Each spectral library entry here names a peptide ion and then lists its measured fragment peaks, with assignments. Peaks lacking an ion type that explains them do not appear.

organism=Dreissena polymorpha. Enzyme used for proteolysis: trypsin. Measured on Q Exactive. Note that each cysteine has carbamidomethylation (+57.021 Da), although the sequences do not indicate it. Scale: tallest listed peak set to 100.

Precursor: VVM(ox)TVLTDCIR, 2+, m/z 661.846
104.053	9	immonium M
171.149	36	a_2
173.128	9	TV-CO internal
175.119	38	y_1
183.113	7	TV-H2O internal
197.128	11	LT-H2O internal
199.144	22	b_2
201.123	9	TV internal
215.139	6	LT internal
221.094	7	M(ox)T-CO internal
231.079	16	M(ox)T-H2O internal
247.111	6	VM(ox) internal
249.090	19	M(ox)T internal
330.148	14	VM(ox)T-H2O internal
346.180	18	b_3
348.156	13	VM(ox)T internal
429.216	19	b_4-H2O
447.228	9	b_4
448.235	27	y_3
528.283	7	b_5-H2O
563.260	10	y_4
664.308	40	y_5
760.373	6	y_6-NH3
777.392	100	y_6
876.462	32	y_7
977.510	46	y_8
1060.543	25	y_9-CH4SO
1124.538	12	y_9
Confidence in the match: 0.99

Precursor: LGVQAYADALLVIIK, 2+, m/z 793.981
129.102	91	y_1-H2O
130.087	21	y_1-NH3
136.076	76	immonium Y
143.118	22	a_2
147.113	49	y_1
157.097	31	GV internal
171.113	50	b_2
200.104	26	QA internal
228.134	57	VQ internal
260.197	39	y_2
270.182	37	b_3
285.156	48	GVQ internal
299.171	11	VQA internal
300.155	12	DAL internal
326.245	20	LLV internal
356.193	30	GVQA internal
373.281	48	y_3
397.280	12	ALLV internal
398.240	20	b_4
413.240	13	DALL internal
441.280	11	a_5
469.278	29	b_5
472.350	45	y_4
585.435	28	y_5
650.389	30	y_12-H2O++
698.519	13	y_6
769.558	35	y_7
884.582	40	y_8
955.621	82	y_9
1118.685	100	y_10
1189.720	90	y_11
Confidence in the match: 0.99

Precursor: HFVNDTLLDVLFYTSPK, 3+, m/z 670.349
147.113	39	y_1
185.093	8	SP internal
187.144	10	TL-CO internal
197.129	8	TL-H2O internal
199.181	10	LL-CO internal
201.123	23	LD-CO internal
215.139	9	TL internal
226.155	19	y_2-H2O
227.176	6	LL internal
229.118	35	LD internal
230.077	9	ND internal
233.164	10	LF-CO internal
244.166	88	y_2
257.138	20	a_2
261.159	19	LF internal
285.133	42	b_2
313.188	6	y_3-H2O
328.187	22	LDV internal
331.197	70	y_3
342.202	7	LLD internal
348.658	21	b_6-H2O++
366.191	22	b_3-H2O
384.202	18	b_3
405.201	12	b_7-H2O++
432.245	28	y_4
498.250	8	b_4
595.311	47	y_5
613.274	30	b_5
696.307	64	b_6-H2O
714.321	69	b_6
724.367	9	y_6-H2O
742.375	100	y_6
780.399	9	b_13-H2O++
799.413	19	a_7
809.384	34	b_7-H2O
827.405	89	b_7
855.455	61	y_7
940.485	9	b_8
954.534	8	y_8
1055.516	80	b_9
1069.551	48	y_9
1154.582	24	b_10
1267.646	8	b_11
Confidence in the match: 0.99

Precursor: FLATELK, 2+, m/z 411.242
74.061	5	immonium T
84.045	6	immonium E-H2O
84.081	14	immonium K-NH3
86.097	52	immonium L/I
102.055	5	immonium E
120.081	100	immonium F
129.102	15	y_1-H2O
130.087	5	y_1-NH3
145.097	3	AT-CO internal
147.113	10	y_1
155.081	4	AT-H2O internal
173.092	4	AT internal
231.097	1	TE internal
233.165	38	a_2
242.186	3	y_2-H2O
260.197	18	y_2
261.160	6	b_2
284.124	13	ATE-H2O internal
302.133	10	ATE internal
371.228	4	y_3-H2O
389.240	2	y_3
415.216	4	LATE internal
490.283	6	y_4
543.313	4	y_5-H2O
561.324	26	y_5
674.412	5	y_6
Confidence in the match: 0.99